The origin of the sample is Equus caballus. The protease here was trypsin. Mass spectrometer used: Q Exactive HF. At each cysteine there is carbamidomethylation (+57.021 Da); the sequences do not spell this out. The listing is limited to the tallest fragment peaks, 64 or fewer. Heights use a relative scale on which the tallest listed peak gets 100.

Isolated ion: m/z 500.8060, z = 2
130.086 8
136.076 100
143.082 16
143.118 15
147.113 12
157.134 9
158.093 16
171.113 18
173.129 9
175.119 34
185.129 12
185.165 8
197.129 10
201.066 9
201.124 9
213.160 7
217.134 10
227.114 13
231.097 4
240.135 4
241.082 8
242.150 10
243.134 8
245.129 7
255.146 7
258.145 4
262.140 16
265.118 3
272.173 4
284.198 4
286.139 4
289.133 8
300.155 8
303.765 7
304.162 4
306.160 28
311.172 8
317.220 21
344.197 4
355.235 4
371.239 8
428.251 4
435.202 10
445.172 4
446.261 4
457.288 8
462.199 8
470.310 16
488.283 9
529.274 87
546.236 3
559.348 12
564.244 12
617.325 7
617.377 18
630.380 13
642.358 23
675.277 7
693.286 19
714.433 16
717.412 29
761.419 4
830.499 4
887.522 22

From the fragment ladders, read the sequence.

Precursor m/z 500.8060, charge 2+, neutral mass 999.597 Da.

Starting from water plus a proton (19.018), the y series reads from the C-terminus:
y1 147.113: +128.095 = K
y3 317.220: +170.107 = a gap consistent with A + V, or G + L/I
y4 446.261: +129.041 = E
y5 559.348: +113.087 = L/I
y6 630.380: +71.032 = A
y7 717.412: +87.032 = S
y8 830.499: +113.087 = L/I
y9 887.522: +57.023 = G
Intact peptide (MH+) less the final y ion: 113.08 = L/I

With a proton (1.007) as the starting point, the b ladder from the N-terminus reads:
b2 171.113: +170.106 = a gap consistent with A + V, or G + L/I
b3 284.198: +113.085 = L/I

Sequence with mass gaps: LGLSALE[gap 170.107]K. I and L are not distinguished.

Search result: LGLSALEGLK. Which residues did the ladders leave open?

Gap 170.107 -> GL (170.106)
Calculated mass 999.596 Da; observed 999.597 Da.

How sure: 99%
Fragment annotation: 130.086 y1-17, 143.118 a2, 147.113 y1, 171.113 b2, 284.198 b3, 317.220 y3, 428.251 y4-18, 446.261 y4, 559.348 y5, 630.380 y6, 717.412 y7, 830.499 y8, 887.522 y9
Probably mixed in: SRLGDLYEEEMR, charge 3, m/z 499.91; its peaks: 175.119 y1, 306.160 y2, 435.202 y3, 529.274 b5, 564.244 y4, 642.358 b6, 693.286 y5